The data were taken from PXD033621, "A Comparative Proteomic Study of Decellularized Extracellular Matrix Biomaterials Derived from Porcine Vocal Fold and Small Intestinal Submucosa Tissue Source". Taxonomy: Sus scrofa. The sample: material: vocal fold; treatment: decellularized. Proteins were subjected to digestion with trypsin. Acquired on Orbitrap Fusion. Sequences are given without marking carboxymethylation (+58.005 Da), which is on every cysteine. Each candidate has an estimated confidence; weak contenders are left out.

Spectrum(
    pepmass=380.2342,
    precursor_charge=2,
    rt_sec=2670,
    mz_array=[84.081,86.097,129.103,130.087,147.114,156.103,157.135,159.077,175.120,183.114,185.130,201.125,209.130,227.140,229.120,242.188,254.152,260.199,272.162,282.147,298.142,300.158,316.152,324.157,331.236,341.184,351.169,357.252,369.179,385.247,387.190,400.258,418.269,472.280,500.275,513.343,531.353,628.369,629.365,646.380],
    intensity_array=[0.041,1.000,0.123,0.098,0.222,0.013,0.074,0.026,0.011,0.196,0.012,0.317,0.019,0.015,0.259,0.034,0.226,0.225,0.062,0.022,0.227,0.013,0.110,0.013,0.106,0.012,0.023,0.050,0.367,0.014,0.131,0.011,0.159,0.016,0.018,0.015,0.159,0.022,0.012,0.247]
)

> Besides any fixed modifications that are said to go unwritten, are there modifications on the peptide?
No, there is none to report.

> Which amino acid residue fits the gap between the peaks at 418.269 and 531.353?
For a gap of 113.084, the match is leucine or isoleucine (L/I), with residue mass 113.084.

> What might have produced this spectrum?
1. IDLSAIK - high, 99%

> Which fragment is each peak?
147.114 y1, 260.199 y2, 331.236 y3, 418.269 y4, 531.353 y5, 646.380 y6, 229.120 b2, 500.275 b5, 129.103 y1-H2O, 130.087 y1-NH3, 242.188 y2-H2O, 400.258 y4-H2O, 513.343 y5-H2O, 628.369 y6-H2O, 201.125 a2, 472.280 a5, 157.135 int(AI-CO), 159.077 int(SA), 185.130 int(AI), 254.152 int(LSA-H2O), 272.162 int(LSA), 298.142 int(DLS-H2O), 316.152 int(DLS), 385.247 int(LSAI), 387.190 int(DLSA), 84.081 imm. K-NH3, 86.097 imm. L/I

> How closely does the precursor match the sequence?
A theoretical m/z of 380.2342 puts the error at +0.1 ppm.

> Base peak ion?
For m/z 86.097, the assignment is imm. L/I: the immonium ion of leucine or isoleucine.

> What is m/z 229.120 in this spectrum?
m/z: 229.120 | Ion: b2 | Description: the first 2 residues (ID), charge 1+